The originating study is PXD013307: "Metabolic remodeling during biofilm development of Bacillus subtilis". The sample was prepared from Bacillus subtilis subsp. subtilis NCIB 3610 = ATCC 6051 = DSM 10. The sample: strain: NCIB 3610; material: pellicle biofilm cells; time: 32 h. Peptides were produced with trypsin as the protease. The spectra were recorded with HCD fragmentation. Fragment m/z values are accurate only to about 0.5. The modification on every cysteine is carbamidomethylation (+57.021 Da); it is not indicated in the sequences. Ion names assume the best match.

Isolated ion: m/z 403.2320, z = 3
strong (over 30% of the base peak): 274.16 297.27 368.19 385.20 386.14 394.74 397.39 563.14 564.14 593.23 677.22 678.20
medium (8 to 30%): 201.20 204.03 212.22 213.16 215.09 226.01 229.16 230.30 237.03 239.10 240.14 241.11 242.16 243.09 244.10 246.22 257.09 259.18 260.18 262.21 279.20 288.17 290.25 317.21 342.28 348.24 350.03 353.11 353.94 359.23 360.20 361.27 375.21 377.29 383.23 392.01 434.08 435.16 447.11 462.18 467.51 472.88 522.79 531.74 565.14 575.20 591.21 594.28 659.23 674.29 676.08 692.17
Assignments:
246.22,y2 +VK
383.23,y3 +H
593.23,y5 +PI
297.27,y5^2+
361.27,y6^2+ +K
257.09,b2 +QQ
368.19,b3-H2O
229.16,a2 or y2-NH3
397.39,prec-H2O^3+
594.28,y5 M+1
Suggested sequence: QQETKPIHVK, secure
Formula: C53H90N16O16
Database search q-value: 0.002
Taxon: Bacillus subtilis
Neutral mass: 1206.674 Da
Order not fixed by the main ion series: E3-T4, P6-I7, V9-K10